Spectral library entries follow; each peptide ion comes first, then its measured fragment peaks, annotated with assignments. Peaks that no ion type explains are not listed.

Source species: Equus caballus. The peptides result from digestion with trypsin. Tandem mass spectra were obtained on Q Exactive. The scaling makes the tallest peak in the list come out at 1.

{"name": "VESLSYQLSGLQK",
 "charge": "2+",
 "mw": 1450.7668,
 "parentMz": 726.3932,
 "mzs": [101.071, 102.055, 129.102, 130.086, 136.076, 147.113, 199.072, 201.124, 217.082, 229.119, 242.150, 257.161, 258.145, 275.171, 292.130, 298.140, 316.151, 379.162, 388.255, 445.279, 532.309, 645.395, 756.426, 773.451, 936.512, 1023.548, 1223.659],
 "intensities": [0.236, 0.242, 0.276, 0.145, 0.219, 0.108, 0.173, 1.000, 0.137, 0.835, 0.093, 0.151, 0.384, 0.179, 0.104, 0.418, 0.421, 0.149, 0.108, 0.175, 0.316, 0.232, 0.093, 0.117, 0.164, 0.348, 0.125],
 "annotation": ["Q immonium", "E immonium", "y1-H2O", "y1-NH3", "Y immonium", "y1", "int ES-H2O", "a2", "int ES", "b2", "int QL", "y2-H2O", "y2-NH3", "y2", "int YQ", "b3-H2O", "b3", "int SYQ", "y3", "y4", "y5", "y6", "y7-NH3", "y7", "y8", "y9", "y11"]}
Probability: 99%

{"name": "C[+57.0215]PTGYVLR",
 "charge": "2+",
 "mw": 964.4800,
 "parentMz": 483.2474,
 "mzs": [112.087, 133.043, 136.076, 158.093, 171.113, 175.119, 199.108, 221.092, 230.096, 240.080, 258.091, 271.177, 288.203, 322.140, 387.272, 550.335, 607.357, 690.391, 708.404, 805.456],
 "intensities": [0.089, 0.840, 0.597, 0.173, 0.213, 0.798, 0.137, 0.082, 0.139, 0.115, 0.119, 0.190, 0.193, 0.190, 0.300, 0.263, 0.775, 0.078, 1.000, 0.445],
 "annotation": ["R-NH3 immonium", "a1", "Y immonium", "y1-NH3", "int PT-CO", "y1", "int PT", "int GY", "a2", "b2-H2O", "b2", "y2-NH3", "y2", "int TGY", "y3", "y4", "y5", "y6-H2O", "y6", "y7"]}
Probability: 99%

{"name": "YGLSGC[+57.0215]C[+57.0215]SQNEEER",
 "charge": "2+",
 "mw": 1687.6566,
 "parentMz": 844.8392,
 "mzs": [112.087, 133.043, 136.076, 143.118, 145.061, 158.093, 171.113, 173.129, 175.119, 193.098, 201.124, 218.060, 221.093, 240.135, 258.145, 287.081, 304.162, 305.092, 321.069, 334.177, 403.198, 415.195, 421.210, 433.205, 562.246, 659.262, 676.290, 787.324, 804.349, 891.382, 1051.413, 1211.443, 1268.466, 1337.489, 1355.499],
 "intensities": [0.089, 0.542, 1.000, 0.215, 0.108, 0.074, 0.132, 0.092, 0.635, 0.253, 0.183, 0.101, 0.965, 0.088, 0.232, 0.080, 0.454, 0.170, 0.084, 0.173, 0.082, 0.089, 0.094, 0.319, 0.155, 0.089, 0.386, 0.150, 0.168, 0.660, 0.642, 0.356, 0.708, 0.100, 0.771],
 "annotation": ["R-NH3 immonium", "C(cam) immonium", "Y immonium", "int GL-CO", "int SG", "y1-NH3", "int GL", "int LS-CO", "y1", "a2", "int LS", "int GC[+57.0215]", "b2", "int GLS-H2O", "int GLS", "int SGC[+57.0215]-H2O", "y2", "int SGC[+57.0215]", "int C[+57.0215]C[+57.0215]", "b3", "b4-H2O", "y3-H2O", "b4", "y3", "y4", "y5-NH3", "y5", "y6-NH3", "y6", "y7", "y8", "y9", "y10", "y11-H2O", "y11"]}
Probability: 99%